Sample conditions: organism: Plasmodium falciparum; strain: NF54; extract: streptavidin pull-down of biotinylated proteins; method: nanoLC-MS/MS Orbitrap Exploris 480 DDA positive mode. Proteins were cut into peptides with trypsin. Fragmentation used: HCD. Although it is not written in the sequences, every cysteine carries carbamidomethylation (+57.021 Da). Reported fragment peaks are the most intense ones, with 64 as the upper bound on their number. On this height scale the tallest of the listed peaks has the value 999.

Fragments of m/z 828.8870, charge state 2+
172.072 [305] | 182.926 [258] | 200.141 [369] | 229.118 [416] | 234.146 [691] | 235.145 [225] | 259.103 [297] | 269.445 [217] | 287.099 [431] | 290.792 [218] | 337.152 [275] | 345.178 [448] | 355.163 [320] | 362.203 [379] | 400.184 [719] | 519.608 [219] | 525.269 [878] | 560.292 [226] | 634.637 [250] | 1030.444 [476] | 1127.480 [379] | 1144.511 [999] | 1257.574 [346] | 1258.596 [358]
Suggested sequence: LDGNINNNNYYQSK [0.99]
Modified residues: none | Calculated monoisotopic mass: 1655.7540 Da | Matched intensity: 67% | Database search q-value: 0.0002 | Measured neutral mass: 1655.759 Da
Explained peaks:
172.072 [305] = internal GN | 182.926 [258] = ? | 200.141 [369] = ? | 229.118 [416] = b2 | 234.146 [691] = y2 | 235.145 [225] = ? | 259.103 [297] = ? | 269.445 [217] = ? | 287.099 [431] = internal DGN | 290.792 [218] = ? | 337.152 [275] = ? | 345.178 [448] = y3-NH3 | 355.163 [320] = ? | 362.203 [379] = y3 | 400.184 [719] = b4 | 519.608 [219] = ? | 525.269 [878] = y4 | 560.292 [226] = ? | 634.637 [250] = ? | 1030.444 [476] = y8 | 1127.480 [379] = y9-NH3 | 1144.511 [999] = y9 | 1257.574 [346] = y10 | 1258.596 [358] = ?